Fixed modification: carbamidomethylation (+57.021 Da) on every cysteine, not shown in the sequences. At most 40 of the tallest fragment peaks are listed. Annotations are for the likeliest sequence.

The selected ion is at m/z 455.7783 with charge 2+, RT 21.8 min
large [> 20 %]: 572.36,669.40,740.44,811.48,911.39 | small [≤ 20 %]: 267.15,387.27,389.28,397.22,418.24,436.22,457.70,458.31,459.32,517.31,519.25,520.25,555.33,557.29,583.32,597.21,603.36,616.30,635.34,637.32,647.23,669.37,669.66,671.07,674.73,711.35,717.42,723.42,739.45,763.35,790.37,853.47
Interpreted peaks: 387.27 is y3 +VLR; 458.31 is y4 +A; 669.40 is y6 +PN; 740.44 is y7 +A; 811.48 is y8 +A; 555.33 is y5-NH3; 723.42 is y7-NH3; 436.22 is b5-NH3
Peptide: VAAPNAVLR (confidence 0.99)
Modified residues: none
Calculated monoisotopic mass: 909.5396 Da
Bond coverage: 5 of 8
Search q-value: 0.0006
Protein's organism: Chlamydomonas reinhardtii
Measured neutral mass: 909.542 Da
Stretches of unproven order: P4-N5, V7-R9

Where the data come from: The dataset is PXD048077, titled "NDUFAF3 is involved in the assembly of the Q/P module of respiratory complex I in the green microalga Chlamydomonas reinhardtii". Sample from Chlamydomonas reinhardtii. Experimental condition: material: purified mitochondria; extract: immunoprecipitation eluate. Proteins were digested with trypsin. Note that the instrument was Q Exactive.